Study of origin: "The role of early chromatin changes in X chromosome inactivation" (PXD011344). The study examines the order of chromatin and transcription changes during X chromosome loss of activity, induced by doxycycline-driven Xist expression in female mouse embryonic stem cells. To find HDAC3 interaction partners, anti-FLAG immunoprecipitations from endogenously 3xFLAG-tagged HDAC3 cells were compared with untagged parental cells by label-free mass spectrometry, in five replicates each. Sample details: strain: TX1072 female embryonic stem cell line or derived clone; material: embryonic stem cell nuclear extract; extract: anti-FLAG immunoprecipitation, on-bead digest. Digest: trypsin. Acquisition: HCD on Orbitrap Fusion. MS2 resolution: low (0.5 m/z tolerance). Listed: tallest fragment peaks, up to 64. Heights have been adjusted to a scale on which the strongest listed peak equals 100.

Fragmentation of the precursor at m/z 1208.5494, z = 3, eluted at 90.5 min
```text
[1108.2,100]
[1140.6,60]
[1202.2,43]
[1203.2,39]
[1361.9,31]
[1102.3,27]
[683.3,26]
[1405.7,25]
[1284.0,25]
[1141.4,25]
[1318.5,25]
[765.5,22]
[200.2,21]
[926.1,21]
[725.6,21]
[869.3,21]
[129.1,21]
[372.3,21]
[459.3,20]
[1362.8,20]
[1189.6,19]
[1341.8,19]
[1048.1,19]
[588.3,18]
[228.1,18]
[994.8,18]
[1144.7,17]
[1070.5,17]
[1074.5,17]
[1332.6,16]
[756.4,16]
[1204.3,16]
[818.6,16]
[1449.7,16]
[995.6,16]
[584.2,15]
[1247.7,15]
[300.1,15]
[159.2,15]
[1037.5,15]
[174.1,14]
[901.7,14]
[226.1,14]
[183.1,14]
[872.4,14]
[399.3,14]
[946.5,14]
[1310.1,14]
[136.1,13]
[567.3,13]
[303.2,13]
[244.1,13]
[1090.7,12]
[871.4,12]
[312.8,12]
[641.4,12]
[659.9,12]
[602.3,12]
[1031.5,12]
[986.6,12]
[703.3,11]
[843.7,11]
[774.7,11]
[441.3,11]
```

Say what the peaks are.
372.3 -> y3 | 459.3 -> y4 | 588.3 -> y5 | 703.3 -> y6 | 946.5 -> y8 | 1074.5 -> y9 | 1189.6 -> y10 | 1318.5 -> y11 | 659.9 -> y11++ | 1449.7 -> y12 | 926.1 -> y16++ | 1048.1 -> y18++ | 1405.7 -> y24++ | 1037.5 -> y27+++ | 1108.2 -> y29+++ | 174.1 -> b1 | 303.2 -> b2 | 602.3 -> b5 | 765.5 -> b13++ | 994.8 -> b17++ | 129.1 -> y1-H2O | 441.3 -> y4-H2O | 584.2 -> b5-H2O | 683.3 -> b6-H2O | 1202.2 -> parent-H2O+++

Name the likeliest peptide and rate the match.
* [Acetyl]-MEPDSVIEDKTIELMNTSVMEDQNEDESPKK: 99%

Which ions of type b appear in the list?
b1, b2, b5, b13 and b17.

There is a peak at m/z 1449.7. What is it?
For m/z 1449.7, the assignment is y12: the last 12 residues (MEDQNEDESPKK), charge 1+.